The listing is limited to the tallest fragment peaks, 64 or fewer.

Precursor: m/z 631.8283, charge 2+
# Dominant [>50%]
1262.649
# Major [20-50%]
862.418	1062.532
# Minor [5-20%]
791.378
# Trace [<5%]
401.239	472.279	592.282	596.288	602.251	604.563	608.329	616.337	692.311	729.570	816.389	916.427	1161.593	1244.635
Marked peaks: y6 = 692.311, y7 +V = 791.378, y8 +A = 862.418, y9 +K[+72.0211] = 1062.532, y10 +V = 1161.593, b3 +TVK[+72.0211] = 401.239, b4 +A = 472.279, precursor = 1262.649
Match: TVK[+72.0211]AVEDEATK [75%]
Observed mass: 1261.642 Da

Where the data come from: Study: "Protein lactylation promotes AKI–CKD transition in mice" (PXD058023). In terms of species, the sample is from Mus musculus. Enzymatic digestion was performed using trypsin. Analysis was carried out on timsTOF Pro. These are deconvoluted peaks, so an ion of higher charge, the precursor included, can appear at its 1+ m/z.